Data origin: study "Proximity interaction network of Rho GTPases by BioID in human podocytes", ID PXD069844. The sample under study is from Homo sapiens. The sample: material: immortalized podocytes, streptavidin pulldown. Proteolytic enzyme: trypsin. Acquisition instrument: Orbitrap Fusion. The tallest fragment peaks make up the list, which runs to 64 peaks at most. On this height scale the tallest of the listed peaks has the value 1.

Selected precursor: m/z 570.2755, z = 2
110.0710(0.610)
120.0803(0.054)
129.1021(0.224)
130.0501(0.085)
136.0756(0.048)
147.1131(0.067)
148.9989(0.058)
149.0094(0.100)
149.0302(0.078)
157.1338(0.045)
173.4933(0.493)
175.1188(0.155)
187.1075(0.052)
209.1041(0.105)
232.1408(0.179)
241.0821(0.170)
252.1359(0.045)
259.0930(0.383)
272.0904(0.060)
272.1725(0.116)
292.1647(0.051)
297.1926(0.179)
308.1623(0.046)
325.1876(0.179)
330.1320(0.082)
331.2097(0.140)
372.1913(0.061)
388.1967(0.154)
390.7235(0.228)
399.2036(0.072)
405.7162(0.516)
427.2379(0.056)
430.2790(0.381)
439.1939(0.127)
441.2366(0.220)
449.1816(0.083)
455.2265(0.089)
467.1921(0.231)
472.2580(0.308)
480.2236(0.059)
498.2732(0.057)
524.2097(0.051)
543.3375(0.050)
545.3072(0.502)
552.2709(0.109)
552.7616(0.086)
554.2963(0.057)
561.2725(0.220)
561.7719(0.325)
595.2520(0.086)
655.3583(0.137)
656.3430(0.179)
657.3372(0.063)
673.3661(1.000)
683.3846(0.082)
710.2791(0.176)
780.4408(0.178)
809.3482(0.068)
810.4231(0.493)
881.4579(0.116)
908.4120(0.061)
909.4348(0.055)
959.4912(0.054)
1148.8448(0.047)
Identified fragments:
- 175.12: y1 +R
- 232.14: y2 +G
- 331.21: y3 +V
- 430.28: y4 +V
- 545.31: y5 +D
- 673.37: y6 +Q
- 810.42: y7 +H
- 405.72: y7 2+
- 881.46: y8 +A
- 441.24: y8 2+
- 130.05: b1 +(fo)-T
- 259.09: b2 +E
- 330.13: b3 +A
- 467.19: b4 +H
- 595.25: b5 +Q
- 710.28: b6 +D
- 809.35: b7 +V
- 908.41: b8 +V
- 655.36: y6-H2O
- 656.34: y6-NH3
- 241.08: b2-H2O
- 449.18: b4-H2O
- 439.19: a4
- 561.27: precursor-H2O 2+
- 561.77: precursor-NH3 2+
- 209.10: internal-AH
- 480.22: internal-HQDV
- 110.07: Imm-H
Potential peptides:
  (fo)-TEAHQDVVGR (0.90)
Elemental formula: C46H74N16O18
Monoisotopic mass: 1138.5367 Da
Cleavages seen: 9 of 9
Source protein: RNA cytidine acetyltransferase (NAT10, Q9H0A0)
Protein's organism: Homo sapiens
Precursor neutral mass: 1138.536 Da
Order not shown by the fragments: none